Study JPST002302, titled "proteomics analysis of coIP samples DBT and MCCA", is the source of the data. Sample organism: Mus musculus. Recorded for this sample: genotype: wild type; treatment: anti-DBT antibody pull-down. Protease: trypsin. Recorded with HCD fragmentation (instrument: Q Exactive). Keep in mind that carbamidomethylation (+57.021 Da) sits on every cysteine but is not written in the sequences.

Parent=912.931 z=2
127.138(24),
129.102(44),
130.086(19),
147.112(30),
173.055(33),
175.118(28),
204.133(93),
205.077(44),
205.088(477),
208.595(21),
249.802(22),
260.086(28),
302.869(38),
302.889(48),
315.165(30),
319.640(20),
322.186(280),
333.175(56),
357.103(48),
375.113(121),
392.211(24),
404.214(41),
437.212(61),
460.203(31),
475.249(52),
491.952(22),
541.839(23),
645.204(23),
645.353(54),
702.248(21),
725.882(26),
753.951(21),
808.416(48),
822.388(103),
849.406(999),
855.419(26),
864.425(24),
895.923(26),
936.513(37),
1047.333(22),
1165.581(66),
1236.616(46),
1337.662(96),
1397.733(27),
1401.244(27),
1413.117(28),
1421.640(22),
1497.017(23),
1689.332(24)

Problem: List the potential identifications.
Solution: DGSDITANDKYGLAAEGK
Match confidence: 0.99
Lower-ranked matches: none close

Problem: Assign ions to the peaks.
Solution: 147.112 (y1+), 204.133 (y2+), 333.175 (y3+), 404.214 (y4+), 475.249 (y5+), 645.353 (y7+), 808.416 (y8+), 936.513 (y9+), 1165.581 (y11+), 1236.616 (y12+), 1337.662 (y13+), 725.882 (y14++), 855.419 (y17++), 173.055 (b2+), 260.086 (b3+), 375.113 (b4+), 1421.640 (b14+), 129.102 (y1-H2O+), 130.086 (y1-NH3+), 315.165 (y3-H2O+), 357.103 (b4-H2O+)

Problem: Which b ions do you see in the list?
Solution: b2, b3, b4 and b14.